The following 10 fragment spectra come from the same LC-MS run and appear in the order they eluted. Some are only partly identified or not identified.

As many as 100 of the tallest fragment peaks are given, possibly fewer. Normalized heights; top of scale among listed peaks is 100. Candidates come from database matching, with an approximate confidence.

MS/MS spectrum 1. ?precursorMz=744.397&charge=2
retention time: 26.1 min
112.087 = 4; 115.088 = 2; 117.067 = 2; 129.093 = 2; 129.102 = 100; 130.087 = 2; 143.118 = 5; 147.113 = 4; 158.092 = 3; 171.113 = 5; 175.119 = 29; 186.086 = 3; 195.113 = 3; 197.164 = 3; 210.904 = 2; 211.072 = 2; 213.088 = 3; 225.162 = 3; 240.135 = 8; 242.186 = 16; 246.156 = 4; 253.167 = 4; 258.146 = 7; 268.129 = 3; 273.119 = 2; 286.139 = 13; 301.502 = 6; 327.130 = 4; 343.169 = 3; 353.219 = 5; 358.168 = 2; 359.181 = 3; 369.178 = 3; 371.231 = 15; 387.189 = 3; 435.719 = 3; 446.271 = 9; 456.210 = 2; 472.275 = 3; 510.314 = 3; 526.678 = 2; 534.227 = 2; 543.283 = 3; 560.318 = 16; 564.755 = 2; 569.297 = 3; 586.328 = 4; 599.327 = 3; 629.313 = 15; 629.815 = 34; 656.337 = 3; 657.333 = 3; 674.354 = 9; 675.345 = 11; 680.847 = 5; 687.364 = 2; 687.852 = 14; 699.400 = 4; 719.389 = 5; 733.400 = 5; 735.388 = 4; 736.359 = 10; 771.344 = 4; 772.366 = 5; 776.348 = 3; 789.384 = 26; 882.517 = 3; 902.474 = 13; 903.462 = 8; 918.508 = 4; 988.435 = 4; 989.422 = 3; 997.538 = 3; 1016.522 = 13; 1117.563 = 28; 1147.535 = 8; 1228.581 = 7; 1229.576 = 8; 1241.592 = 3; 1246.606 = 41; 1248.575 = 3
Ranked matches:
  LKETNLNN[+0.9840]NSALR, fairly confident
  LKETNLN[+0.9840]NNSALR, doubtful
Localization is not certain.
Intensity explained: 47% | Bond coverage: 10 of 12 | Source protein: Lysyl oxidase family protein (OGH68_17655, A0ABY6IB94) | Taxon: Streptomyces peucetius | Stretches of unproven order: S10-L12
Labelled peaks, taking the likeliest candidate: 175.119: y1+, 446.271: y4+, 560.318: y5+, 675.345: y6+, 789.384: y7+, 902.474: y8+, 1016.522: y9+, 1117.563: y10+, 1246.606: y11+, 687.852: y12++, 242.186: b2+, 371.231: b3+, 472.275: b4+, 586.328: b5+, 699.400: b6+, 657.333: b12++, 158.092: y1-NH3+, 543.283: y5-NH3+, 772.366: y7-NH3+, 1228.581: y11-H2O+, 1229.576: y11-NH3+, 225.162: b2-NH3+, 353.219: b3-H2O+, 569.297: b5-NH3+, 735.388: prec-H2O++, 240.135: internal KE-H2O, 258.146: internal KE, 273.119: internal NSA, 112.087: Imm-R-NH3

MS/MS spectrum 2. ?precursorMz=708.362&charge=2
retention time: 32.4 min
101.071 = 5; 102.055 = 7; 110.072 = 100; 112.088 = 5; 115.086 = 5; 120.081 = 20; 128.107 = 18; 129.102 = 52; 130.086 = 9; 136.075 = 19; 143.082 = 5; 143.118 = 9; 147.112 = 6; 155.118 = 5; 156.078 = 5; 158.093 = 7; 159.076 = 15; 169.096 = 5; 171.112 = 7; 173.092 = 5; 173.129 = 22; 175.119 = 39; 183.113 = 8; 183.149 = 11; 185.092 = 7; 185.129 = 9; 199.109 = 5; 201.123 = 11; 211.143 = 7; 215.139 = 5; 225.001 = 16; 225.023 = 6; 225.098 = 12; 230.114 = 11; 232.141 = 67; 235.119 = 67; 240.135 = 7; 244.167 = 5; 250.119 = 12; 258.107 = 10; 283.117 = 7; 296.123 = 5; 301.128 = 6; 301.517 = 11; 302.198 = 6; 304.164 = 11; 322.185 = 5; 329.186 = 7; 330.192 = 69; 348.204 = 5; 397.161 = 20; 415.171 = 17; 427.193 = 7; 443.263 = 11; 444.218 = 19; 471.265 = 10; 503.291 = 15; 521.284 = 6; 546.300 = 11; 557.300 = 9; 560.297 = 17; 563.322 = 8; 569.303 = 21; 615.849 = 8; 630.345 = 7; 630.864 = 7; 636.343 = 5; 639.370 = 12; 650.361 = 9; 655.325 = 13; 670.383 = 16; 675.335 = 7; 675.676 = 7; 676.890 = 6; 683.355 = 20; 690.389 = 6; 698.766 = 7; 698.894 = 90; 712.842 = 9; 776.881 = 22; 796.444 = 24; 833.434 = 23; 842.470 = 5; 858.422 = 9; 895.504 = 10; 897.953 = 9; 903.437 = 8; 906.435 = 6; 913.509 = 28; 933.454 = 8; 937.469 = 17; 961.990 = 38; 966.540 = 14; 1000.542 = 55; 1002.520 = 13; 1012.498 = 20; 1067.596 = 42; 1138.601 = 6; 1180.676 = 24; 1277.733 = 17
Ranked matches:
  NYHSGSVLLPDGR with an M+1 precursor, confident
Intensity explained: 30% | Bond coverage: 8 of 12 | Stretches of unproven order: N1-Y2, G5-V7, P10-D11
Labelled peaks: 175.119: y1+, 232.141: y2+, 444.218: y4+, 557.300: y5+, 670.383: y6+, 913.509: y9+, 1000.542: y10+, 569.303: y11++, 415.171: b3+, 858.422: b8+, 158.093: y1-NH3+, 427.193: y4-NH3+, 895.504: y9-H2O+, 560.297: y11-H2O++, 397.161: b3-H2O+, 250.119: a2+, 110.072: Imm-H, 112.088: Imm-R-NH3, 136.075: Imm-Y

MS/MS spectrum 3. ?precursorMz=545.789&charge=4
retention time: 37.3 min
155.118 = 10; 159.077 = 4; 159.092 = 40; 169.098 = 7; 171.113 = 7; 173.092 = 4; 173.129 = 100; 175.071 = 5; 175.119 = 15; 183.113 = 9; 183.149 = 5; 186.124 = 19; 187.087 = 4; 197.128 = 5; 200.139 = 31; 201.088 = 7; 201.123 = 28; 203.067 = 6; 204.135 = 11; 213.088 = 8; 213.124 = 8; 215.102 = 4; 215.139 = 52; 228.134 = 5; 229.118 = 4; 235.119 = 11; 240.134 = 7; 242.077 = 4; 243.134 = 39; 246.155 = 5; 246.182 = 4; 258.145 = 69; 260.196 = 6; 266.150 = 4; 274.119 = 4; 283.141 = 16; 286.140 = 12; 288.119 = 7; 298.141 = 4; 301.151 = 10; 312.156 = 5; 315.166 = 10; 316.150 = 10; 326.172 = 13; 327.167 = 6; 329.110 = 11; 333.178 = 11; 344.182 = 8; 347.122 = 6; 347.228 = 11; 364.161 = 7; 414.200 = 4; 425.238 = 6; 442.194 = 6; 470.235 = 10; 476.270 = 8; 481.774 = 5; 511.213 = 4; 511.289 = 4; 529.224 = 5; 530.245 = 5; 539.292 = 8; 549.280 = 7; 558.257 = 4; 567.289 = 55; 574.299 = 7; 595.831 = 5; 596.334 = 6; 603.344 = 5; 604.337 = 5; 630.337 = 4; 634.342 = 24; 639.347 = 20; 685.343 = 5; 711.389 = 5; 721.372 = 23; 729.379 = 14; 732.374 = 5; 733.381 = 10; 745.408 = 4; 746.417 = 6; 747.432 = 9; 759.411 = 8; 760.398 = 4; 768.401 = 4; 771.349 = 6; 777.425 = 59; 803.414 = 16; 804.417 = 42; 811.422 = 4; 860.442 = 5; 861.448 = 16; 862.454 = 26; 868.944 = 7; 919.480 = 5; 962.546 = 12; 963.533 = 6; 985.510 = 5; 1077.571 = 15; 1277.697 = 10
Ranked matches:
  LETVDSGSISIDGKPLPHEGK with an M+1 precursor, confident
Intensity explained: 44% | Bond coverage: 13 of 20 | Stretches of unproven order: L1-E2, S6-I9, G13-K14, P15-L16, G20-K21
Labelled peaks: 204.135: y2+, 333.178: y3+, 470.235: y4+, 567.289: y5+, 777.425: y7+, 962.546: y9+, 481.774: y9++, 1077.571: y10+, 539.292: y10++, 595.831: y11++, 1277.697: y12+, 639.347: y12++, 811.422: y16++, 868.944: y17++, 243.134: b2+, 344.182: b3+, 186.124: y2-H2O+, 315.166: y3-H2O+, 316.150: y3-NH3+, 549.280: y5-H2O+, 759.411: y7-H2O+, 760.398: y7-NH3+, 630.337: y12-H2O++, 860.442: y17-NH3++, 326.172: b3-H2O+, 425.238: b4-H2O+, 771.349: b8-H2O+, 215.139: a2+, 240.134: internal GSI-H2O, 258.145: internal GSI, 286.140: internal IDG, 301.151: internal DGK, 347.122: internal DSGS, 364.161: internal PHE, 574.299: internal PLPHE, 596.334: y11++ isotope

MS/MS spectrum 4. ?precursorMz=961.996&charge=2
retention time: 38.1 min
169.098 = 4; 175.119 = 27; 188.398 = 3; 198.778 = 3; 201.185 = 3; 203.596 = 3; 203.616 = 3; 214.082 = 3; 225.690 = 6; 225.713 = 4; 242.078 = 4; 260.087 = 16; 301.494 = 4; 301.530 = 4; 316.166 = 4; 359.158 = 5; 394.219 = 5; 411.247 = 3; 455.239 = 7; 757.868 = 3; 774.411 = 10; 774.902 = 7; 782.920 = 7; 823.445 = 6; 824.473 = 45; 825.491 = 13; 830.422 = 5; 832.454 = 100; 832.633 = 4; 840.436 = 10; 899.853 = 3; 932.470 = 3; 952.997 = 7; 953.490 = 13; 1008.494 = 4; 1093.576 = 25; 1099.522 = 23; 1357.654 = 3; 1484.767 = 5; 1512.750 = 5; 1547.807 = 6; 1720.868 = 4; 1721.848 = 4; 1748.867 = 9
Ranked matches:
  [+57.0215]-SDVPAFRPGDTVNVHVR, doubtful
Labelled peaks: 175.119: y1+, 411.247: y3+, 824.473: y7+, 1093.576: y10+, 782.920: y14++, 832.454: y15++, 260.087: b2+, 359.158: b3+, 830.422: b7+, 1099.522: b10+, 1512.750: b14+, 1748.867: b16+, 394.219: y3-NH3+, 1547.807: y14-NH3+, 774.411: y14-NH3++, 823.445: y15-H2O++, 242.078: b2-H2O+, 455.239: b8-H2O++, 1720.868: a16+, 952.997: prec-H2O++, 953.490: prec-NH3++, 169.098: internal PA, 316.166: internal PAF

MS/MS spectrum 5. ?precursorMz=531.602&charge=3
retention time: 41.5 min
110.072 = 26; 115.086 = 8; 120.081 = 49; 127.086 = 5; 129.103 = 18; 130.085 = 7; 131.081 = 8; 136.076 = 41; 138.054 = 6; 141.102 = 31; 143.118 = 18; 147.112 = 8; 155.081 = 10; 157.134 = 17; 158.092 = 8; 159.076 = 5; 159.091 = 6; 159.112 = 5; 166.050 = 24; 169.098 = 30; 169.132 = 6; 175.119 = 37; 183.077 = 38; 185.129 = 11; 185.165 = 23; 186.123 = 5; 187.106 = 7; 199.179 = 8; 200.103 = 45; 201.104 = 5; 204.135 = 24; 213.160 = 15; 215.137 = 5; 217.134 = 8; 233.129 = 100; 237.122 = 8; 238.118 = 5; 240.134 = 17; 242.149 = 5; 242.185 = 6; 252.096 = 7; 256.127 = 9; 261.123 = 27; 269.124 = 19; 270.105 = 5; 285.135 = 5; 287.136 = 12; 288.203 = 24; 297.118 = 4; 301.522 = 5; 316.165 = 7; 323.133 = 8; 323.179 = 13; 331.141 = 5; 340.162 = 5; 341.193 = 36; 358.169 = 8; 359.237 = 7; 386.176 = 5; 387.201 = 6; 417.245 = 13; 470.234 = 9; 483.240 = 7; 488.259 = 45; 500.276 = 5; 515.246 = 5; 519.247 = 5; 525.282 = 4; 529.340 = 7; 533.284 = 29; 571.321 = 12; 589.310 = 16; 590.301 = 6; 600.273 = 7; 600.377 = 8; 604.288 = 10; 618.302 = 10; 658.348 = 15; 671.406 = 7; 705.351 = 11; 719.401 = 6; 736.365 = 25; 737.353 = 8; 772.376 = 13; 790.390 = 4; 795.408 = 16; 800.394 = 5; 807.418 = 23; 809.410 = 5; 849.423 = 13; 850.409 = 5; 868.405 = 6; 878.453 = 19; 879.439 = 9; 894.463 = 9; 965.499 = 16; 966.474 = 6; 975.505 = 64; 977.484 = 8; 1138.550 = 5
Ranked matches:
  AQSAPYPAAFTFH[+57.0215]K, tentative
  AQSAPYPAAFTFHK[+57.0215], doubtful
Localization is not certain.
Labelled peaks, taking the likeliest candidate: 147.112: y1+, 341.193: y2+, 488.259: y3+, 589.310: y4+, 736.365: y5+, 807.418: y6+, 878.453: y7+, 975.505: y8+, 1138.550: y9+, 618.302: y10++, 200.103: b2+, 287.136: b3+, 358.169: b4+, 129.103: y1-H2O+, 130.085: y1-NH3+, 790.390: y6-NH3+, 183.077: b2-NH3+, 269.124: b3-H2O+, 270.105: b3-NH3+, 340.162: b4-H2O+, 600.273: b6-H2O+, 238.118: internal SAP-H2O, 240.134: internal PAA, 256.127: internal SAP, 387.201: internal PAAF, 110.072: Imm-H, 120.081: Imm-F, 136.076: Imm-Y

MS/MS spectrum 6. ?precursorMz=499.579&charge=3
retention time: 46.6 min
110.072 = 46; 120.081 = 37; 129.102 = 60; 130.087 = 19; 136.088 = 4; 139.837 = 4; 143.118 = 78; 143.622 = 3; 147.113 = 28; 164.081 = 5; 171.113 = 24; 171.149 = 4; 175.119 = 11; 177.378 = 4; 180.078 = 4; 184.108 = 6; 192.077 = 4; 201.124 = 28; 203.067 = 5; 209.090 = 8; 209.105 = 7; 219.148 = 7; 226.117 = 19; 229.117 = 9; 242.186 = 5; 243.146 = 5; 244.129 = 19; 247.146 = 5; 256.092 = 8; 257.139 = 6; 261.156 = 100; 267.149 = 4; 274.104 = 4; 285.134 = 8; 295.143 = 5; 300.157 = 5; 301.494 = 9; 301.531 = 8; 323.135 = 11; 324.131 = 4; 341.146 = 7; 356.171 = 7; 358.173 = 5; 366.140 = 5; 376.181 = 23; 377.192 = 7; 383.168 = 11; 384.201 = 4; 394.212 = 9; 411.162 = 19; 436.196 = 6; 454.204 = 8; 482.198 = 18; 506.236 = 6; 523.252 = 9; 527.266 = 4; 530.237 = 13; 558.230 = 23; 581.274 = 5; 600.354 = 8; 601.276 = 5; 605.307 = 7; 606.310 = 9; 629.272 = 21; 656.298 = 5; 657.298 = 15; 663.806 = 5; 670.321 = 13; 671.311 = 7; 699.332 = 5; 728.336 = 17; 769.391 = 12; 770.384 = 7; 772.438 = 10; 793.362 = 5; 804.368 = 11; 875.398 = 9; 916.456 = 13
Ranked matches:
  VASDAHFVFFN[+0.9840]NK, confident
Intensity explained: 63% | Bond coverage: 10 of 12 | Source protein: TerD family protein (OGH68_16525, A0ABY6IAE5) | Taxon: Streptomyces peucetius | Stretches of unproven order: S3-A5
Labelled peaks: 147.113: y1+, 261.156: y2+, 376.181: y3+, 523.252: y4+, 670.321: y5+, 769.391: y6+, 916.456: y7+, 527.266: y8++, 663.806: y11++, 699.332: y12++, 171.113: b2+, 581.274: b6+, 728.336: b7+, 129.102: y1-H2O+, 130.087: y1-NH3+, 243.146: y2-H2O+, 244.129: y2-NH3+, 358.173: y3-H2O+, 143.118: a2+, 203.067: internal SD, 209.105: internal AH, 219.148: internal FV-CO, 247.146: internal FV, 256.092: internal ASD-H2O, 257.139: internal HF-CO, 267.149: internal FF-CO, 274.104: internal ASD, 285.134: internal HF, 295.143: internal FF, 324.131: internal DAH, 356.171: internal AHF, 384.201: internal HFV, 394.212: internal FVF, 411.162: internal SDAH, 110.072: Imm-H, 120.081: Imm-F

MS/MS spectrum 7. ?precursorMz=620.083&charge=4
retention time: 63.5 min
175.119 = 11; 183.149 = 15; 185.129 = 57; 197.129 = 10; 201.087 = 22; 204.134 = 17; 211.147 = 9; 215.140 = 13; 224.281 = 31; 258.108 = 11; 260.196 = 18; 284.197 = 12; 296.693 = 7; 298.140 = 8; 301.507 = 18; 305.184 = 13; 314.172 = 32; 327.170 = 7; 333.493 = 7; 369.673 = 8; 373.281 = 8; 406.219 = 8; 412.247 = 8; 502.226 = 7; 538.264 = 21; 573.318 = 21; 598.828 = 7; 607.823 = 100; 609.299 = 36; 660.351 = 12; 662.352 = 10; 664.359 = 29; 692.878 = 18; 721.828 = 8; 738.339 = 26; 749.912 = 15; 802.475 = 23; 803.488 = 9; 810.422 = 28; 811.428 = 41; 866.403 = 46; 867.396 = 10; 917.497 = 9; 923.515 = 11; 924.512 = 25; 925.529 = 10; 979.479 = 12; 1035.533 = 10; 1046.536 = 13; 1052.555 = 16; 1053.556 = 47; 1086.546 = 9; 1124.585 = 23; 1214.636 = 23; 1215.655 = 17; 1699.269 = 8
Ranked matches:
  HSLAEAEQLLGLPAEDVRELTGK with an M+1 precursor, confident
Intensity explained: 43% | Bond coverage: 13 of 22 | Stretches of unproven order: H1-E5, P13-A14, V17-L20, G22-K23
Labelled peaks: 204.134: y2+, 305.184: y3+, 802.475: y7+, 917.497: y8+, 1046.536: y9+, 1214.636: y11+, 607.823: y11++, 664.359: y12++, 692.878: y13++, 538.264: b5+, 609.299: b6+, 738.339: b7+, 369.673: b7++, 866.403: b8+, 979.479: b9+, 598.828: y11-H2O++, 284.197: internal LLG, 298.140: internal PAE, 314.172: internal LAE

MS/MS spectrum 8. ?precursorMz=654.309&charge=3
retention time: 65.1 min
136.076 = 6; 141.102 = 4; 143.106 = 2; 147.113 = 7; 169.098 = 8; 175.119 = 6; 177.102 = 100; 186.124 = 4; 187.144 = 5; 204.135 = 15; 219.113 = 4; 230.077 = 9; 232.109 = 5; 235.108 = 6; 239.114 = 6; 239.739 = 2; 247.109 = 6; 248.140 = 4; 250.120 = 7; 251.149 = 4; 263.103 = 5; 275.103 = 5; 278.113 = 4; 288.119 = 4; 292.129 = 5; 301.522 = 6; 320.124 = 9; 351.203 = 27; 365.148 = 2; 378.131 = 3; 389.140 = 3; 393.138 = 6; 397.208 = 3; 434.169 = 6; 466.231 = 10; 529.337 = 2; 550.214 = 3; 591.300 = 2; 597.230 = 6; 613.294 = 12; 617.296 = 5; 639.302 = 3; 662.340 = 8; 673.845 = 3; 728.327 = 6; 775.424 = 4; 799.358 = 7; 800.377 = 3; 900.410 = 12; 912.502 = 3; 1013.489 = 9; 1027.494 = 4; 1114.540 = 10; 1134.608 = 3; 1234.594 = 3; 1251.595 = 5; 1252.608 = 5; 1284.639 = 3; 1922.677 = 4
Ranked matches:
  [+57.0215]-FDNYLHTLTADFDFGK, leaning
Labelled peaks: 147.113: y1+, 204.135: y2+, 351.203: y3+, 466.231: y4+, 613.294: y5+, 728.327: y6+, 799.358: y7+, 900.410: y8+, 1013.489: y9+, 1114.540: y10+, 1251.595: y11+, 320.124: b2+, 434.169: b3+, 597.230: b4+, 617.296: b10++, 186.124: y2-H2O+, 1234.594: y11-NH3+, 673.845: y12-H2O++, 177.102: a1+, 292.129: a2+, 230.077: internal DN, 235.108: internal DF-CO, 239.114: internal HT, 250.120: internal NY-CO, 251.149: internal LH, 263.103: internal DF, 278.113: internal NY, 288.119: internal TAD, 378.131: internal DFD, 393.138: internal DNY, 136.076: Imm-Y, 1252.608: y11+ isotope

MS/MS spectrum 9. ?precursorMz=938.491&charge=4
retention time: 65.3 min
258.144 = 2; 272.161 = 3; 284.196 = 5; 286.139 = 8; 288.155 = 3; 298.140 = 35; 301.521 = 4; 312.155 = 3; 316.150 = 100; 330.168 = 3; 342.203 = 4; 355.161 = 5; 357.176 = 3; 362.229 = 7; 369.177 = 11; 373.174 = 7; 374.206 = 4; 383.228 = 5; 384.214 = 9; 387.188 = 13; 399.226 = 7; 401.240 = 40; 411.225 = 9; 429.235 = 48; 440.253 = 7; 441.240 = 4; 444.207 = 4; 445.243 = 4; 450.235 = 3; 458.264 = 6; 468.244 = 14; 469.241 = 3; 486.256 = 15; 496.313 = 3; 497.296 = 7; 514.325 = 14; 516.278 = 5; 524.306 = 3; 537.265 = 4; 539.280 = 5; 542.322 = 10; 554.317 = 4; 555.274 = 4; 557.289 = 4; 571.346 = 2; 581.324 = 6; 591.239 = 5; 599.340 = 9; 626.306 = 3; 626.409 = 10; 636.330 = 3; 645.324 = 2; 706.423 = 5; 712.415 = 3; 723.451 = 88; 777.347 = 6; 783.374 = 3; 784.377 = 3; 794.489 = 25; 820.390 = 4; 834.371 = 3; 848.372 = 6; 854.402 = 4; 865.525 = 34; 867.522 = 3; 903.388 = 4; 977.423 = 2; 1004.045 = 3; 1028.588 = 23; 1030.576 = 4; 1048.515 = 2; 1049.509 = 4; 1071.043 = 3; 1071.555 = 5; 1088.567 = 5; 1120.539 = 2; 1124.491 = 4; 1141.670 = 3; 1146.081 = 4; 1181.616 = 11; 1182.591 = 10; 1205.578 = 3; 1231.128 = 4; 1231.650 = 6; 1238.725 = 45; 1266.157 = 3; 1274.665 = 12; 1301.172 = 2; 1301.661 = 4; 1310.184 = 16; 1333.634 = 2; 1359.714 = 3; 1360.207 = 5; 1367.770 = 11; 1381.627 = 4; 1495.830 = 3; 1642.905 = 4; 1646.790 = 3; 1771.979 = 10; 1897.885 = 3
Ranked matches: not identified

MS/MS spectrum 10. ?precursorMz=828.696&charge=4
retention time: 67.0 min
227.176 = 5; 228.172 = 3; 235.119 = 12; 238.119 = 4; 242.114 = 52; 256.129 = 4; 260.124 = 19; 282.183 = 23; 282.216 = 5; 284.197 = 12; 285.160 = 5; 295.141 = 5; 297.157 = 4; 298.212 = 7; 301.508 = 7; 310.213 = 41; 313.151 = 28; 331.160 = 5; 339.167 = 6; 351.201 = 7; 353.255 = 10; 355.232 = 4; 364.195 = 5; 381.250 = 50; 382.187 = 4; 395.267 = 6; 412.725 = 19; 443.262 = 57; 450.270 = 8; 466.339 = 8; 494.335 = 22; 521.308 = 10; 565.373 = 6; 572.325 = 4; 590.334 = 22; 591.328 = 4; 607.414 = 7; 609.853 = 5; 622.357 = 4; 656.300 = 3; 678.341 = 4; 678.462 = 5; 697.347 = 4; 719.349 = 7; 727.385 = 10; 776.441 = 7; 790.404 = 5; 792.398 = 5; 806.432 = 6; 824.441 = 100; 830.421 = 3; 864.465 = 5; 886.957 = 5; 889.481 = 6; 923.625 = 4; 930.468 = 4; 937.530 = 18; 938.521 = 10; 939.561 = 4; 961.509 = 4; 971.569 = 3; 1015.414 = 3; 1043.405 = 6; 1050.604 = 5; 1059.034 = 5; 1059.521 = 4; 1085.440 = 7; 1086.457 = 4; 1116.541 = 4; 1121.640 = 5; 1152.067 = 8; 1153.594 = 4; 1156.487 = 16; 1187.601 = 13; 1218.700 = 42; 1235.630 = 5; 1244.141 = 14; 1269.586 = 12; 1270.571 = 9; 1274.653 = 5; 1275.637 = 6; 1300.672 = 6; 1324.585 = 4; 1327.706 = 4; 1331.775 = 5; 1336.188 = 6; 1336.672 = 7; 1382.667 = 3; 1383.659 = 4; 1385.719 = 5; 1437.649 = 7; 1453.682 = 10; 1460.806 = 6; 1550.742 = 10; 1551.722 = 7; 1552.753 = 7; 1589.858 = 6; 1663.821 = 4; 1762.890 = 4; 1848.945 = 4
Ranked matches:
  TASAPLVAILAADNEFHEELPALLPHFPQAK with an M+1 precursor, confident
Intensity explained: 62% | Bond coverage: 19 of 30 | Stretches of unproven order: T1-S3, P5-L6, I9-A11, N14-H17, P28-K31
Labelled peaks: 443.262: y4+, 590.334: y5+, 727.385: y6+, 364.195: y6++, 824.441: y7+, 412.725: y7++, 937.530: y8+, 1050.604: y9+, 1121.640: y10+, 1218.700: y11+, 609.853: y11++, 1331.775: y12+, 1460.806: y13+, 1589.858: y14+, 1059.034: y18++, 1116.541: y19++, 1152.067: y20++, 1300.672: y23++, 1336.188: y24++, 1385.719: y25++, 260.124: b3+, 331.160: b4+, 1187.601: b23++, 1244.141: b24++, 1327.706: y24-NH3++, 242.114: b3-H2O+, 313.151: b4-H2O+, 622.357: b7-H2O+, 1235.630: b24-NH3++, 227.176: internal IL, 235.119: internal PH, 238.119: internal SAP-H2O, 256.129: internal SAP, 284.197: internal LVA, 298.212: internal AIL, 310.213: internal PLV, 381.250: internal APLV, 382.187: internal PHF, 607.414: internal PLVAIL

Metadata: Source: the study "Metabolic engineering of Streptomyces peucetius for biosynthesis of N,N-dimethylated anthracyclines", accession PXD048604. The sample analysed here came from Streptomyces peucetius subsp. caesius. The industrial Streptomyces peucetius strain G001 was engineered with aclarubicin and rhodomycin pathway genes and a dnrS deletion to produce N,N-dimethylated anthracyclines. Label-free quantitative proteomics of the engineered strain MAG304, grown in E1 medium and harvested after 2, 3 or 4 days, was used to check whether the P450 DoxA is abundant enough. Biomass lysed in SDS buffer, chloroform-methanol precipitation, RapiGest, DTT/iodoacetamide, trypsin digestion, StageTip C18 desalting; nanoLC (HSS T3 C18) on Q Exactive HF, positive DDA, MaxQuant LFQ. For digestion, trypsin was used. Which instrument and fragmentation? Q Exactive HF and HCD.